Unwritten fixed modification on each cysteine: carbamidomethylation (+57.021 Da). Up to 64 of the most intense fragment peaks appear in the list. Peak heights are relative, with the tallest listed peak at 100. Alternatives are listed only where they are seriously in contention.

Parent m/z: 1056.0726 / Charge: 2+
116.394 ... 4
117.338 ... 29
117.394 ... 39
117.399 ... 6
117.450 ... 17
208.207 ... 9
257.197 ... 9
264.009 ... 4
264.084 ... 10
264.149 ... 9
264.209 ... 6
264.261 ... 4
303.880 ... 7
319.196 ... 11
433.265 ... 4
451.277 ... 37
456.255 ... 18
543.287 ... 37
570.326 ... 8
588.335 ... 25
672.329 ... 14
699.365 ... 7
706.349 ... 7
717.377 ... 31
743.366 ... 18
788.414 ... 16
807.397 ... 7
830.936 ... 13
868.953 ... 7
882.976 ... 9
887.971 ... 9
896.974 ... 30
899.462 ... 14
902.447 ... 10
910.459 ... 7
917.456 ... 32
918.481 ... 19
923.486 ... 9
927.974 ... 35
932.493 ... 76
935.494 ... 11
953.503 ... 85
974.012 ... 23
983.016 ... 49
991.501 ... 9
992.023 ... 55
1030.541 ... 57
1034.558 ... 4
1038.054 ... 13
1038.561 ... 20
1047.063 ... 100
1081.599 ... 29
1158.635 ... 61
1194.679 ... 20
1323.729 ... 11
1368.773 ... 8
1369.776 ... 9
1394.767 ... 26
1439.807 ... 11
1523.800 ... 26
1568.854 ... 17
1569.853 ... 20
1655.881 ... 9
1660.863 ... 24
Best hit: KKGHHEAEIKPLAQ[Deamidated]SHATK (prob. 0.50); alternatively KKGHHEAELKPLAQ[Deamidated]SHATK (prob. 0.45)
Peak identities (first sequence): 1047.063 [precursor-H2O(2+)], 953.503 [y(9)], 932.493 [b(17)(2+)], 1158.635 [b(10)], 1030.541 [b(9)], 992.023 [y(18)(2+)], 983.016 [b(18)(2+)], 451.277 [b(4)], 543.287 [y(5)], 927.974 [y(17)(2+)], 917.456 [b(8)], 717.377 [b(6)], 896.974 [b(16)(2+)], 1081.599 [y(10)], 1394.767 [y(13)], 1523.800 [y(14)], 588.335 [b(5)], 1660.863 [y(15)], 974.012 [b(18)-H2O(2+)], 1569.853 [b(14) 13C], 1194.679 [y(11)], 456.255 [y(4)], 743.366 [y(7)], 1568.854 [b(14)], 788.414 [b(7)], 672.329 [y(6)], 899.462 [y(16)(2+)], 830.936 [y(15)(2+)], 935.494 [y(9)-H2O], 319.196 [y(3)], 1439.807 [b(13)], 1323.729 [y(12)], 887.971 [b(16)-H2O(2+)], 923.486 [b(17)-H2O(2+)], 1655.881 [b(15)], 1369.776 [b(12) 13C], 257.197 [b(2)], 1368.773 [b(12)], 570.326 [b(5)-H2O], 699.365 [b(6)-H2O], 433.265 [b(4)-H2O]

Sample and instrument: This sample is of Homo sapiens origin. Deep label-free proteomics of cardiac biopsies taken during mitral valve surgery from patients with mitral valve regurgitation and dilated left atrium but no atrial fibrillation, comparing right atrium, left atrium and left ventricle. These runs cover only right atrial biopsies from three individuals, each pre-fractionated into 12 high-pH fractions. Experimental condition: material: right atrium biopsy; clinical group: mitral valve regurgitation; fraction: 1. Protease: trypsin. Acquisition: HCD on Q Exactive.